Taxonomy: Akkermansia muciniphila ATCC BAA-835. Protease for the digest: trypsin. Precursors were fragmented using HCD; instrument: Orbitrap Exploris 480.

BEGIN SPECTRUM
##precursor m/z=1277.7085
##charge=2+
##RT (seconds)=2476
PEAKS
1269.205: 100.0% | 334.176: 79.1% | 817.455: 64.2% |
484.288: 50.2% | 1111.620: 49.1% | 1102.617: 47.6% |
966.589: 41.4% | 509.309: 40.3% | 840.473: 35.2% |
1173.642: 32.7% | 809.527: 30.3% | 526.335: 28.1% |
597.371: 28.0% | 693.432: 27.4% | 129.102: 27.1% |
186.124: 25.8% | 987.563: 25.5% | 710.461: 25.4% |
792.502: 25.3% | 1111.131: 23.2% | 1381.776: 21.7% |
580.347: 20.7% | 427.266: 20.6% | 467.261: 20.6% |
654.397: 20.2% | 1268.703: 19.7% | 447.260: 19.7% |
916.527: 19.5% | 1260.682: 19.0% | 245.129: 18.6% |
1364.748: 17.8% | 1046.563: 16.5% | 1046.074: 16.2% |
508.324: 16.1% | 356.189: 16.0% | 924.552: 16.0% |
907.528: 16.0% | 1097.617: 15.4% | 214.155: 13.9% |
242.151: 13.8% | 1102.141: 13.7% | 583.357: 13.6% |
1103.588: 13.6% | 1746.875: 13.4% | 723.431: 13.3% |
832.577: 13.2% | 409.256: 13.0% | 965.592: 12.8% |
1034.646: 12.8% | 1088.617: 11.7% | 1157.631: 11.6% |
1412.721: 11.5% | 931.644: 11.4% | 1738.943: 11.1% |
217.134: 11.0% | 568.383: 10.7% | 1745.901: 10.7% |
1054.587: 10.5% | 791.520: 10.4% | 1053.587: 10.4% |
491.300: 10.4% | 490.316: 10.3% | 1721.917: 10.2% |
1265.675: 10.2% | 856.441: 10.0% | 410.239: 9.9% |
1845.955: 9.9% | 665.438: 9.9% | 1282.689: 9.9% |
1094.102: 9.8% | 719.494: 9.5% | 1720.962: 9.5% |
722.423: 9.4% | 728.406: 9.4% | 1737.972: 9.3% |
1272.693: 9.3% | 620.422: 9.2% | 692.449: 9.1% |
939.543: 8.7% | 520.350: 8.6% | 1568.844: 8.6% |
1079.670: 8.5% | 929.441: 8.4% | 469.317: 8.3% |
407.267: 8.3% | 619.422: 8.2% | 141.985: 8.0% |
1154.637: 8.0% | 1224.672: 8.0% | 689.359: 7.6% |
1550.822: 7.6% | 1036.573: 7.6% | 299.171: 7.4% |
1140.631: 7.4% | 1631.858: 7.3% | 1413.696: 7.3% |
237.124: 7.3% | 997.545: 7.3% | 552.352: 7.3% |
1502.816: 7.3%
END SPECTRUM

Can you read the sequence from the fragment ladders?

The neutral mass is 2553.402 Da for the 2+ precursor at m/z 1277.7085.

y series read C-terminus first; origin at water plus a proton (19.018):
y2 237.124: +218.106 = possibly A + F
y3 334.176: +97.052 = P
y4 447.260: +113.084 = L/I
y6 689.359: +242.099 = possibly N + Q
y7 817.455: +128.096 = K
y8 916.527: +99.072 = V
y9 987.563: +71.036 = A
y10 1173.642: +186.079 = W
y11 1272.693: +99.051 = V
MH+ minus the last y ion: 1281.72 = residues not identified by this step

b series, N-terminal end first, starting from the mass of a proton (1.007):
b2 242.151: +241.144 = possibly L/I + Q
b3 299.171: +57.020 = G
b4 427.266: +128.095 = K
b5 526.335: +99.069 = V
b6 597.371: +71.036 = A
b7 710.461: +113.090 = L/I
b8 809.527: +99.066 = V
b9 924.552: +115.025 = D
b10 1053.587: +129.035 = E
b11 1154.637: +101.050 = T
b12 1282.689: +128.052 = Q
b13 1381.776: +99.087 = V
b(n) 1737.972: +356.196 = residues not identified by this step

Result: {241.144}GKVALVDETQVWAVK{242.099}LP{218.106}, incomplete where a mass is shown. Read L as L or I.

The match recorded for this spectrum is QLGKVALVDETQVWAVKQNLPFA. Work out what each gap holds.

QL weighs 241.143, for the gap of 241.144.
QN weighs 242.102, for the gap of 242.099.
FA weighs 218.106, for the gap of 218.106.
Peptide mass: 2553.396 Da (calculated).

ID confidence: 99%
Labelled peaks: 1269.21 p-NH3²⁺ | 334.18 y3 | 817.46 y7 | 484.29 int. KQNL | 1102.62 b20-NH3²⁺ | 509.31 b5-NH3 | 1173.64 y10 | 809.53 b8 | 526.34 b5 | 597.37 b6 | 693.43 b7-NH3 | 186.12 int. GK | 987.56 y9 | 710.46 b7 | 792.50 b8-NH3 | 1111.13 b20²⁺ | 1381.78 b13 | 580.35 b6-NH3 | 427.27 b4 | 1268.70 p-H2O²⁺ | 447.26 y4 | 916.53 y8 | 245.13 int. PF | 1364.75 b13-NH3 | 1046.07 b19-NH3²⁺ | 508.32 b5-H2O | 924.55 b9 | 907.53 b9-NH3 | 214.16 a2 | 242.15 b2 | 409.26 b4-H2O | 217.13 int. PF-CO | 1745.90 y15 | 1054.59 b19²⁺ | 791.52 b8-H2O | 1053.59 b10 | 1265.68 b12-NH3 | 410.24 b4-NH3 | 1282.69 b12 | 1737.97 b16 | 1272.69 y11 | 692.45 b7-H2O | 1154.64 b11 | 1224.67 b22-NH3²⁺ | 689.36 y6 | 1550.82 b14-NH3 | 1036.57 b10-NH3 | 299.17 b3 | 237.12 y2 | 997.55 b18²⁺